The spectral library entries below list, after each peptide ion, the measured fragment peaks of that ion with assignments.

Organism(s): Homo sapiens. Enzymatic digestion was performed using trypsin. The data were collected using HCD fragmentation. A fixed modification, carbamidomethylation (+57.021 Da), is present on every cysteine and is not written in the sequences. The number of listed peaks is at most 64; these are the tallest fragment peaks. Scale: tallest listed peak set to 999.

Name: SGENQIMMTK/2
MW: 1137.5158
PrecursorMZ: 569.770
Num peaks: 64
117.067 149 a2+
129.103 250 y1-H2O+
130.051 50
130.087 145 y1-NH3+
145.062 468 b2+
147.114 325 y1+
187.073 181 internal-GE
213.995 124
226.084 140 internal-EN-H2O
230.079 265
230.151 158 y2-H2O+
243.111 189 internal-NQ
244.095 91 internal-EN
248.162 653 y2+
255.021 49
256.005 153
256.095 40 b3-H2O+
274.016 384
274.106 279 b3+
284.012 792
284.042 40
297.032 81
315.043 44
343.129 45
344.123 534
354.144 112
356.196 122 internal-NQI
371.123 110 b4-NH3+
379.204 686 y3+
388.147 165 b4+
405.178 104
412.186 48
415.700 46
429.214 106
429.980 126
453.980 126
456.295 95
457.210 222
465.962 49
467.230 39
478.979 40
479.972 124
480.967 98
487.238 40 internal-NQIM
496.993 139
499.182 188 b5-NH3+
507.978 107
508.243 51
509.996 106
510.246 999 y4+
512.244 47
516.211 115 b5+
525.272 38
536.240 40
560.772 141
595.238 39
612.268 45 b6-NH3+
623.331 603 y5+
734.365 132 y6-NH3+
743.307 43 b7-NH3+
751.387 243 y6+
848.406 125 y7-NH3+
865.435 600 y7+
994.475 106 y8+
Probability correct: 99%

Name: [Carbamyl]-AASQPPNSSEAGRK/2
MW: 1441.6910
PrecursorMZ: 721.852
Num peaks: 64
143.082 45
158.092 57 a2+
175.119 115
186.087 267 b2+
198.088 27 internal-SQ-H2O
212.103 40 internal-PN
216.098 119 internal-SQ
229.130 43
245.124 51 a3+
255.109 206 b3-H2O+
269.124 46 internal-ASQ-H2O
272.136 46
273.119 165 b3+
287.135 57 internal-ASQ
290.147 46
340.162 44
342.177 30
359.204 90
383.167 49 b4-H2O+
401.179 25 b4+
431.271 52 y4+
438.271 30
457.719 122
473.241 130 y9++
512.765 32 y10-H2O++
513.254 50 y10-NH3++
517.222 35
521.767 866 y10++
523.714 24
528.787 27
532.227 90
570.305 25
576.790 32 y11-H2O++
577.284 96
584.315 72
596.275 29
602.789 30
647.347 35 y6+
671.350 47
678.824 26
698.285 29
700.283 84
700.358 79
700.854 247
707.291 57
713.290 121
713.350 73
713.845 158
734.379 58 y7+
758.392 43
773.242 34
817.380 38
848.422 52 y8+
914.433 115
945.475 246 y9+
1024.518 32 y10-H2O+
1025.502 137 y10-NH3+
1042.528 999 y10+
1057.391 33
1085.385 31
1153.565 48 y11-NH3+
1170.581 27 y11+
1257.611 25 y12+
1398.652 26
Probability correct: 99%